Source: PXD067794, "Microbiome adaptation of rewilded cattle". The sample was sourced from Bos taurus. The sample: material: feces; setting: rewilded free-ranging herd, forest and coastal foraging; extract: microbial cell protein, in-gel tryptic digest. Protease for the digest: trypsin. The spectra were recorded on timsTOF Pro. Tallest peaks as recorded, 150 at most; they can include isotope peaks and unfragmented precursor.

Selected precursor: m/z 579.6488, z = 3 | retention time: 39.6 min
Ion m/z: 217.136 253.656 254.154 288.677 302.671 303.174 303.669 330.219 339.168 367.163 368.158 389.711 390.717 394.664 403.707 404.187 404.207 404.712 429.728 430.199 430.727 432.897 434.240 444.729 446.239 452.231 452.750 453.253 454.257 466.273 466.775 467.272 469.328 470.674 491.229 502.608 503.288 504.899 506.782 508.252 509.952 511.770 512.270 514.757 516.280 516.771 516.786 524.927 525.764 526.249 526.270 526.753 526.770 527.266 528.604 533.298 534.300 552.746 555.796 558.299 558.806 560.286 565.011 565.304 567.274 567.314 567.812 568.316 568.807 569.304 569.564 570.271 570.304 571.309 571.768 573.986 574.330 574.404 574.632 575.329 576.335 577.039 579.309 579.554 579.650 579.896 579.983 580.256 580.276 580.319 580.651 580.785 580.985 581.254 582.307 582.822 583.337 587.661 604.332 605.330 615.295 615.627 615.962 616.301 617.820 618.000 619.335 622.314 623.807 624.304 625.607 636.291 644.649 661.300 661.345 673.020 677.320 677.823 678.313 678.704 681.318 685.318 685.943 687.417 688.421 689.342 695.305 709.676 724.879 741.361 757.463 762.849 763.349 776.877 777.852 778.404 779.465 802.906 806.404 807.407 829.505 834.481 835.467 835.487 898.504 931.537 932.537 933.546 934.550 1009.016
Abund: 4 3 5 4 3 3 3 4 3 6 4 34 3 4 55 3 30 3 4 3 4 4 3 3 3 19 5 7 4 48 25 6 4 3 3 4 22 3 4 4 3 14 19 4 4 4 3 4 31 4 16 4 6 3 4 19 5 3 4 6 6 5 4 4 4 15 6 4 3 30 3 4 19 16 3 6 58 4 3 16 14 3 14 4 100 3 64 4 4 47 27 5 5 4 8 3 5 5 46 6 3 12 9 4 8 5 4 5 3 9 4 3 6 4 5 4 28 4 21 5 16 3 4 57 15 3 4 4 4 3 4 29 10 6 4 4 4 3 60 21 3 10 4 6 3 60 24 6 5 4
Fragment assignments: {"303.174": "y2", "503.288": "y4", "574.330": "y5", "687.417": "y6", "834.481": "y7", "931.537": "y8", "466.273": "y8²⁺", "567.314": "y9²⁺", "533.298": "b5", "604.332": "b6", "302.671": "b6²⁺", "806.404": "b7", "403.707": "b7²⁺", "452.231": "b8²⁺", "525.764": "b9²⁺", "582.307": "b10²⁺", "617.820": "b11²⁺", "661.345": "b12²⁺", "558.299": "y9-H2O²⁺", "516.771": "b9-H2O²⁺", "576.335": "a6", "778.404": "a7", "579.650": "precursor³⁺", "516.280": "internal-PFIAS", "560.286": "internal-W(ox)PFI", "404.207": "b7²⁺ 13C", "404.712": "b7²⁺ 13C2", "466.775": "y8²⁺ 13C", "526.270": "b9²⁺ 13C", "526.770": "b9²⁺ 13C2", "534.300": "b5 13C", "558.806": "y9-H2O²⁺ 13C", "567.812": "y9²⁺ 13C", "568.316": "y9²⁺ 13C2", "575.329": "y5 13C", "579.983": "precursor³⁺ 13C", "580.319": "precursor³⁺ 13C2", "580.651": "precursor³⁺ 13C3", "605.330": "b6 13C", "688.421": "y6 13C", "807.407": "b7 13C", "835.487": "y7 13C", "932.537": "y8 13C", "933.546": "y8 13C2", "934.550": "y8 13C3"}
Hits:
* AARPHAW(ox)PFIASLQR: probable, 90%
Modified residues: oxidation on W7; Elemental formula: C80H121N25O19; Share of listed intensity explained: 61%; Backbone bonds with an ion: 9 of 14; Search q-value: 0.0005; Source protein: Elastase, neutrophil expressed (ELANE, G3MWP1); Residues: 35-49; Organism: Bos taurus; Measured neutral mass: 1735.925 Da; Residues whose order the peaks leave open: A1-H5, Q14-R15